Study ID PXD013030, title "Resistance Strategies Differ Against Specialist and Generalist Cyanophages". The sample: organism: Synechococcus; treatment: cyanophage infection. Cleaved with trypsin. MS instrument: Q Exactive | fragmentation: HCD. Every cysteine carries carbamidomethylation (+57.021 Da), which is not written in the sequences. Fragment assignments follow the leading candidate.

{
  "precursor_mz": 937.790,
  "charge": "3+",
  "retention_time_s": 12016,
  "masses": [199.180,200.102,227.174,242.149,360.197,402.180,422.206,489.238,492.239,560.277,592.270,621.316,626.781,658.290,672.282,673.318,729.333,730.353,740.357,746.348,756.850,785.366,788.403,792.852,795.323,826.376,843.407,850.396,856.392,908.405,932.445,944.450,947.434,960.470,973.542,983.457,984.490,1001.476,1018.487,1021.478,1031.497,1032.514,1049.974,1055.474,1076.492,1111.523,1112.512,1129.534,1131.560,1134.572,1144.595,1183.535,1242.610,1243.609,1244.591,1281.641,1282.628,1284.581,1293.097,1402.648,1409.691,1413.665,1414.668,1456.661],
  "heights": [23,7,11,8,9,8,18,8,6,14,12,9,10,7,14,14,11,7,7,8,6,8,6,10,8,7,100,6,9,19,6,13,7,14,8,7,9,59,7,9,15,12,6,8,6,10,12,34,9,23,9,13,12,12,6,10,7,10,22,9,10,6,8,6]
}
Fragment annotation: y3 +NAR at 360.197, y4 +E at 489.238, y5 +A at 560.277, y6 +W at 746.348, y7 +P at 843.407, y7(2+) at 422.206, y8 +T at 944.450, y9 +G at 1001.476, y10 +Q at 1129.534, y11 +L at 1242.610, y12 +C at 1402.648, y23(2+) at 1293.097, b2 +LL at 227.174, b10 at 1021.478, b11 +I at 1134.572, b12 +F at 1281.641, b13 +Q at 1409.691, b14(2+) +C at 785.366, y6-17 at 729.333, y7-17 at 826.376, y9-18 at 983.457, y9-18(2+) at 492.239, y10-18 at 1111.523, y10-17 at 1112.512, y13-18(2+) at 756.850, y23-17(2+) at 1284.581, b9-18 at 932.445, a2 at 199.180, LQ internal at 242.149, QCL internal at 402.180, y11 13C at 1243.609
Top candidate: LLPADSEHSAIFQCLQGTPWAENAR - 0.99
PTMs: only the fixed ones
Calculated monoisotopic mass: 2810.3446 Da
Explained intensity: 63%
Cleavages seen: 14 of 24
Precursor neutral mass: 2810.348 Da